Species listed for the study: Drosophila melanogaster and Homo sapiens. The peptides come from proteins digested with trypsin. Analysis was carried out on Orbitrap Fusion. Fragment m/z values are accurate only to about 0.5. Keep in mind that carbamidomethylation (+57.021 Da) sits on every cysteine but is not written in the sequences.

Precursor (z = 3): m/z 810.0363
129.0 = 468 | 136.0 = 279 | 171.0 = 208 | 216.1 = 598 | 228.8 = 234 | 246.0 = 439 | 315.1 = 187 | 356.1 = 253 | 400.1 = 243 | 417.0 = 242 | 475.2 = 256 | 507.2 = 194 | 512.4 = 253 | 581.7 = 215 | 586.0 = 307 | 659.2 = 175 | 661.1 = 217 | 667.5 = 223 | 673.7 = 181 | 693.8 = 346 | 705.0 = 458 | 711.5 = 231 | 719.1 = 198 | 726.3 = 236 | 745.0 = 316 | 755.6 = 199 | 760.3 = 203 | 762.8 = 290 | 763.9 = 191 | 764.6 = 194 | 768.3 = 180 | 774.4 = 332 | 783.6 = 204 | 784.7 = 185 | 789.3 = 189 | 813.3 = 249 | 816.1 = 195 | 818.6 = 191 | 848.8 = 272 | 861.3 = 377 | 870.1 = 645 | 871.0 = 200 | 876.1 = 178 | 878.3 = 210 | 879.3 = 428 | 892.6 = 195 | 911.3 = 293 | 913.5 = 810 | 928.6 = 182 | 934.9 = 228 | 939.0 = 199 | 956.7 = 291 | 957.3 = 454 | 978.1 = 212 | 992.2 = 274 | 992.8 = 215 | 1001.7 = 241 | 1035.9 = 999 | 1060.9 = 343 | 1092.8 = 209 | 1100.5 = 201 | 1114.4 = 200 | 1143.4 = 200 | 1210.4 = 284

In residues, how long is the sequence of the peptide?
Number of residues: 25.

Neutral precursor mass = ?
Mass (neutral) 2427.087 Da, computed as (m/z − 1.00728) × 3.

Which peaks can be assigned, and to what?
  246.0 y2 +AR
  861.3 y9
  1210.4 y12 +PHD
  705.0 y14^2 +AK
  870.1 y17^2 +TID
  913.5 y18^2 +S
  957.3 y19^2 +S
  992.8 y20^2 +A
  1035.9 y21^2 +S
  1143.4 y23^2 +SQ
  813.3 b17^2
  934.9 b19^2 +ED
  400.1 y4-H2O
  762.8 y15^2 or y23^3

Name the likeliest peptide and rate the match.
AASQSASSTIDAKPHDGEDAAGDAR, probability 99%

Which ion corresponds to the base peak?
The identity of the m/z 1035.9 peak is y21^2: the last 21 residues (SASSTIDAKPHDGEDAAGDAR), charge 2+.

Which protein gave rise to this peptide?
Chromodomain-helicase-DNA-binding protein 1 (Chd1, Q7KU24, Drosophila melanogaster), residues 1410 to 1434; the same sequence is also encoded elsewhere (other genes: 1).

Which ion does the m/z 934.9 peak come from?
Ion: b19^2. m/z: 934.9. Corresponds to the first 19 residues (AASQSASSTIDAKPHDGED), charge 2+.